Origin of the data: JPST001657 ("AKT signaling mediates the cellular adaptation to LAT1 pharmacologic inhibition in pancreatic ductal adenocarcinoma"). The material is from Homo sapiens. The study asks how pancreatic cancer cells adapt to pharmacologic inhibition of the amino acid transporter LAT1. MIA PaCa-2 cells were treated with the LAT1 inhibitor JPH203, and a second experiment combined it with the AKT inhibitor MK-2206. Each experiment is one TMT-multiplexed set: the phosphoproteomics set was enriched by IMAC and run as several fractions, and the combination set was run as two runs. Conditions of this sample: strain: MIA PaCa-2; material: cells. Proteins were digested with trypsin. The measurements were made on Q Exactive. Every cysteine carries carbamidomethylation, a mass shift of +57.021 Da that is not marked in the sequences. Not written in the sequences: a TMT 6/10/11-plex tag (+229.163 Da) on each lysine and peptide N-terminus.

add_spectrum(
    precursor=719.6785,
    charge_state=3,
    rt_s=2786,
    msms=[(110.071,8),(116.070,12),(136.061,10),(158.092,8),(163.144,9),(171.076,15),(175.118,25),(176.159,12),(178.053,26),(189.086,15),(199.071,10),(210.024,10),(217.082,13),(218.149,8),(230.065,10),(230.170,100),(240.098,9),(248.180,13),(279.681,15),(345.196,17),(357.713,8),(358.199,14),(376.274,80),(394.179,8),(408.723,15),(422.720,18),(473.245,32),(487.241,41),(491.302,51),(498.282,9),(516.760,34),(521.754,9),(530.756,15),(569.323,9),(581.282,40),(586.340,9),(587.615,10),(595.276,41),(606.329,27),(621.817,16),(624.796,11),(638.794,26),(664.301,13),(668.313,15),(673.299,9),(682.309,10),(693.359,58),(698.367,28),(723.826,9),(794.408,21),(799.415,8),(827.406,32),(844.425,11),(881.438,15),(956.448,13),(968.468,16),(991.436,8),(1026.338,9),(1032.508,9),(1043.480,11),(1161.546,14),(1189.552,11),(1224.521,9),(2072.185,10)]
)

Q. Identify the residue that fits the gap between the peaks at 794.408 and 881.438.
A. The match is serine (S): gap 87.030, residue mass 87.032.

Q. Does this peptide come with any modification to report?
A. Negative.

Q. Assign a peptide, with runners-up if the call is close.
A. AREEEESESSTSDDK, 99%

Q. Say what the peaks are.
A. 230.170 tag ion | 376.274 y1 | 693.359 y4 | 491.302 y2 | 595.276 b8++ | 487.241 b6++ | 827.406 b5-NH3 | 698.367 b4-NH3 | 606.329 y3 | 638.794 b9++ | 794.408 y5 | 422.720 b5++ | 968.468 y7 | 530.756 b7++ | 171.076 internal ST-H2O | 881.438 y6 | 189.086 internal ST | 358.199 b4++ | 1161.546 a8 | 217.082 internal ES | 956.448 b6-NH3 | 1189.552 b8 | 844.425 b5 | 1043.480 b7-NH3 | 199.071 internal ES-H2O | 682.309 b10++ | 673.299 b10-H2O++ | 521.754 b7-H2O++ | 723.826 b11-H2O++ | 569.323 b3-NH3